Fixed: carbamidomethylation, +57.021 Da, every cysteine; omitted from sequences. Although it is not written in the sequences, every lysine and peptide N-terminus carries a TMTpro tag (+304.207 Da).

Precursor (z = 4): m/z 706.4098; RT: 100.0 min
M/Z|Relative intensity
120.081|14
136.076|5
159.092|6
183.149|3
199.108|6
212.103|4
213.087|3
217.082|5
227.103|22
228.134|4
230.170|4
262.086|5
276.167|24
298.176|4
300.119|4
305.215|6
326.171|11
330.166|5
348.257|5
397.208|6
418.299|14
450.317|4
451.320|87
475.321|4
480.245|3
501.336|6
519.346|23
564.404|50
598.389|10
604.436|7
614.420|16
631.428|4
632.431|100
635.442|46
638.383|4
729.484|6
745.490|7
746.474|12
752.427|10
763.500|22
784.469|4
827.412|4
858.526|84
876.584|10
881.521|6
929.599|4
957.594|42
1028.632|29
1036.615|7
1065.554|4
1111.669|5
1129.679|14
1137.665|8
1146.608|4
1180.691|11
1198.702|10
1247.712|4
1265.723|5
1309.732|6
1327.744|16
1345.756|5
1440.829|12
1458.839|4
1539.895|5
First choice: ITIPEVATSELVQTCLQAIK (confidence 0.99)
Chemical formula: C113[13C]14H218N26[15N]4O38S
Theoretical neutral mass: 2821.6120 Da
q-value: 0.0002
Precursor neutral mass: 2821.610 Da
Order not shown by the fragments: S9-E10
Interpreted peaks:
ion	m/z
y(1)	451.320
y(2)	564.404
y(3)	635.442
y(4)	763.500
y(5)	876.584
y(6)	1036.615
y(7)	1137.665
y(8)	1265.723
b(1)	418.299
b(2)	519.346
b(3)	632.431
b(4)	729.484
b(5)	858.526
b(6)	957.594
b(7)	1028.632
b(8)	1129.679
b(10)	1345.756
b(11)	1458.839
y(4)-18	745.490
y(4)-17	746.474
y(8)-18	1247.712
b(2)-18	501.336
b(3)-18	614.420
b(8)-18	1111.669
b(9)-18	1198.702
b(10)-18	1327.744
b(11)-18	1440.829
b(12)-18	1539.895
a(3)	604.436
a(6)	929.599
int. PE-28	199.108
int. SE	217.082
int. PE	227.103
int. VQ	228.134
int. TC	262.086
int. PEV	326.171
int. SEL	330.166
int. PEVA	397.208
tag ion	305.215

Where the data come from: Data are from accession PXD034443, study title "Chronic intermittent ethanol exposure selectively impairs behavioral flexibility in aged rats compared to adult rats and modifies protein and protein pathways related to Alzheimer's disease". The sample is from Rattus norvegicus. The sample: material: hippocampus; time: aged (70 weeks old at start); tmt mix: ethanol gavage and water gavage rats; fraction: 10. Peptides were produced with trypsin as the protease. Tandem mass spectra were obtained on Q Exactive HF.